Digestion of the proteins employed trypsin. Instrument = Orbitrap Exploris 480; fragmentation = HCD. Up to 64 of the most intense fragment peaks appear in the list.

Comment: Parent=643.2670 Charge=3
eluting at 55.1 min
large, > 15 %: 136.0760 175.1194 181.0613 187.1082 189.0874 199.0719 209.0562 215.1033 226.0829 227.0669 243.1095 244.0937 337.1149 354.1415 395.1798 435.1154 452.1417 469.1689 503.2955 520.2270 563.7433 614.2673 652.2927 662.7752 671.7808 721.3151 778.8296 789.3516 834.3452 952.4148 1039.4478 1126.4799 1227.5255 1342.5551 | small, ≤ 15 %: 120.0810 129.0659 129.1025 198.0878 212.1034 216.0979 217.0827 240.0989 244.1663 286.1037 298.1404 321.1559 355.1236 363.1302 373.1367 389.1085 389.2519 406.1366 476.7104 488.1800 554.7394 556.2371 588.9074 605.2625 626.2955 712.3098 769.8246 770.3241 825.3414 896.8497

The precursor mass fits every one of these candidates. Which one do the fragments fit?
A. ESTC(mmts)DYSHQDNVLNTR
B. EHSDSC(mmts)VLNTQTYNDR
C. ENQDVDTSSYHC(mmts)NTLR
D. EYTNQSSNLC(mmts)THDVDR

(C)
Count of matched b and y ions: 3 for A, 3 for B, 19 for C and 2 for D.

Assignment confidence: 0.99
Peak labels:
  175.1194 y1
  389.2519 y3
  503.2955 y4
  652.2927 y5
  789.3516 y6
  395.1798 y6(2+)
  952.4148 y7
  476.7104 y7(2+)
  1039.4478 y8
  520.2270 y8(2+)
  1126.4799 y9
  563.7433 y9(2+)
  1227.5255 y10
  614.2673 y10(2+)
  1342.5551 y11
  671.7808 y11(2+)
  721.3151 y12(2+)
  778.8296 y13(2+)
  244.0937 b2
  554.7394 y9-H2O(2+)
  605.2625 y10-H2O(2+)
  662.7752 y11-H2O(2+)
  712.3098 y12-H2O(2+)
  769.8246 y13-H2O(2+)
  834.3452 y14-NH3(2+)
  226.0829 b2-H2O
  227.0669 b2-NH3
  354.1415 b3-H2O
  355.1236 b3-NH3
  469.1689 b4-H2O
  216.0979 a2
  187.1082 internal DV-CO
  189.0874 internal TS
  199.0719 internal DT-H2O
  215.1033 internal DV
  217.0827 internal DT
  243.1095 internal NQ
  136.0760 imm. Y
  770.3241 y13-H2O(2+) M+1